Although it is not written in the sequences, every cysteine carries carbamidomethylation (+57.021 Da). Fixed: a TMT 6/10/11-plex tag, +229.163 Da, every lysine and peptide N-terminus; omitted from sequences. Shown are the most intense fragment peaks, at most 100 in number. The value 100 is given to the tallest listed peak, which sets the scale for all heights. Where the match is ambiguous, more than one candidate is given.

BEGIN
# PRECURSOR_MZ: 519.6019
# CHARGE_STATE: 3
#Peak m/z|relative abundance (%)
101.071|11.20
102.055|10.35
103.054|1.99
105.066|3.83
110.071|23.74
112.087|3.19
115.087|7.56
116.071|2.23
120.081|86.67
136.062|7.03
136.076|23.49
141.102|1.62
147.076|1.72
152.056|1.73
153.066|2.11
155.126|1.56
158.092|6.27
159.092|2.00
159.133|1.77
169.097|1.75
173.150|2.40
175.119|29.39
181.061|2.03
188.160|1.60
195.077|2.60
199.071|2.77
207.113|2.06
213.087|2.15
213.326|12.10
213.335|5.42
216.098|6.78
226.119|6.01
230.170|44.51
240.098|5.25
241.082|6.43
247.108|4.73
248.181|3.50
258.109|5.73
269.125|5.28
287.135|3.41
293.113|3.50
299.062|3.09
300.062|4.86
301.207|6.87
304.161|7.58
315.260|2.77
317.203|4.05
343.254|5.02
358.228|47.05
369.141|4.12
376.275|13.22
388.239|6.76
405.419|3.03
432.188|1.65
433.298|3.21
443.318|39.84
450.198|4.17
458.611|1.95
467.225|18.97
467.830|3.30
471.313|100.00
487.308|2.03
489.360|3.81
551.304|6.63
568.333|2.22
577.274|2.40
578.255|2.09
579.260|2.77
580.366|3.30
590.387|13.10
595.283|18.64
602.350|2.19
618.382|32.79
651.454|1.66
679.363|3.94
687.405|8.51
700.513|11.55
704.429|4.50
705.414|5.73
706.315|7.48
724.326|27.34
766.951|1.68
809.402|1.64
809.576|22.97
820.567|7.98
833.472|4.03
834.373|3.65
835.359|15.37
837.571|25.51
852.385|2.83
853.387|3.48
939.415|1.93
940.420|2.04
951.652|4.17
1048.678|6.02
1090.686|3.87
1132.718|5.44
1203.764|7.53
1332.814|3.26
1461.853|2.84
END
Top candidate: AGLFSQEQYER
Match confidence: very high, 99%
Chemical formula: C66[13C]4H106N17[15N]O22; Explained intensity: 66%; Protein: Transmembrane protein 40 (TMEM40, Q8WWA1); Residues: 37-47; Protein's organism: Homo sapiens
Ion assignments: 175.12: y1 | 304.16: y2 | 467.23: y3 | 595.28: y4 | 724.33: y5 | 852.39: y6 | 939.42: y7 | 301.21: b1 | 358.23: b2 | 471.31: b3 | 618.38: b4 | 705.41: b5 | 833.47: b6 | 158.09: y1-NH3 | 287.14: y2-NH3 | 450.20: y3-NH3 | 577.27: y4-H2O | 578.26: y4-NH3 | 706.32: y5-H2O | 834.37: y6-H2O | 835.36: y6-NH3 | 687.41: b5-H2O | 443.32: a3 | 590.39: a4 | 216.10: internal SQ | 240.10: internal QE-H2O | 258.11: internal QE | 293.11: internal YE | 101.07: imm Q | 102.06: imm E | 112.09: imm R-NH3 | 120.08: imm F | 136.08: imm Y | 230.17: whole tag | 940.42: y7 13C

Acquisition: Species: Homo sapiens. The sample: material: esophageal biopsy; multiplexed: Barrett's esophagus, paired adjacent normal and non-Barrett's control biopsies. The sample was digested using trypsin. Instrument for these spectra: Q Exactive HF-X. These are deconvoluted peaks, so an ion of higher charge, the precursor included, can appear at its 1+ m/z.